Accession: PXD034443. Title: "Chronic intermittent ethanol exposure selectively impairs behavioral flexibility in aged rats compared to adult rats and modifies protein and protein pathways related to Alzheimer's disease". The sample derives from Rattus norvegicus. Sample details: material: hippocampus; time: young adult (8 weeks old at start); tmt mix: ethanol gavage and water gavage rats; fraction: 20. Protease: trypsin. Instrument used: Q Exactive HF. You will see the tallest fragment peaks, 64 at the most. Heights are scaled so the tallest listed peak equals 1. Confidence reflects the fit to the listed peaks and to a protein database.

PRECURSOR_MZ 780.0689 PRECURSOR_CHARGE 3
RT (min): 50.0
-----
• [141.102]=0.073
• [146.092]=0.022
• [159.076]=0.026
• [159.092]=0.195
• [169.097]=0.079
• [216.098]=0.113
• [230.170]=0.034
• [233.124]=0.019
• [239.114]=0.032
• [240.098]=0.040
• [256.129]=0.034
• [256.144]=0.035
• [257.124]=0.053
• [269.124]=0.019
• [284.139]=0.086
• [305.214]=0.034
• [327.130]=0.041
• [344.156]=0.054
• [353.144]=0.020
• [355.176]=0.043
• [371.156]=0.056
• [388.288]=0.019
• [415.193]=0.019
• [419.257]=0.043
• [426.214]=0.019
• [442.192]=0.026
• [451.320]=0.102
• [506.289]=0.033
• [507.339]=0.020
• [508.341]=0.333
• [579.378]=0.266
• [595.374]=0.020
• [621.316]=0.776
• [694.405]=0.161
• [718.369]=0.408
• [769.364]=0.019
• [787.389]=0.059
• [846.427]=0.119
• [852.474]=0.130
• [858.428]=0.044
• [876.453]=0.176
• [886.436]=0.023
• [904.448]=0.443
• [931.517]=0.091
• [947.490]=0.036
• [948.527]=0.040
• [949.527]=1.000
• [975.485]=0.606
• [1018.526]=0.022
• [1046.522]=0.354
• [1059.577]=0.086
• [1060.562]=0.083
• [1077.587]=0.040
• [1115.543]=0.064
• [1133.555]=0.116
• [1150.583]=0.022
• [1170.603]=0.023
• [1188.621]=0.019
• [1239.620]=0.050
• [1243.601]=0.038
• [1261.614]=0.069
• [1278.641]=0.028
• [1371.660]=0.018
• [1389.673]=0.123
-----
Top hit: (+304.21)-NSDPWAASQQPASDAGK(+304.21) - secure
Calculated monoisotopic mass: 2337.1846 Da; Mass error: +0.1 ppm; Intensity explained: 91%; Bonds covered: 15 of 16; Taxon: Rattus norvegicus; Stretches of unproven order: A12-S13
Peak annotations: int(PA-CO) = 141.102, int(AS) = 159.076, immonium W = 159.092, int(PA) = 169.097, int(SQ) = 216.098, int(PAS) = 256.129, int(PW-CO) = 256.144, int(QQ) = 257.124, int(PW) = 284.139, cleaved tag = 305.214, int(SQQ) = 344.156, int(PWA) = 355.176, int(PASD) = 371.156, int(ASQQ) = 415.193, b1 = 419.257, int(PWAA) = 426.214, int(PASDA) = 442.192, y1 = 451.320, b2 = 506.289, y2 = 508.341, y3 = 579.378, b3 = 621.316, y4 = 694.405, b4 = 718.369, y6 = 852.474, a5 = 876.453, b5-H2O = 886.436, b5 = 904.448, y7-H2O = 931.517, a6 = 947.490, y7 = 949.527, b6 = 975.485, a7 = 1018.526, b7 = 1046.522, y8-H2O = 1059.577, y8-NH3 = 1060.562, y8 = 1077.587, b8-H2O = 1115.543, b8 = 1133.555, y9-NH3 = 1188.621, b9-H2O = 1243.601, b9 = 1261.614, b10-H2O = 1371.660, b10 = 1389.673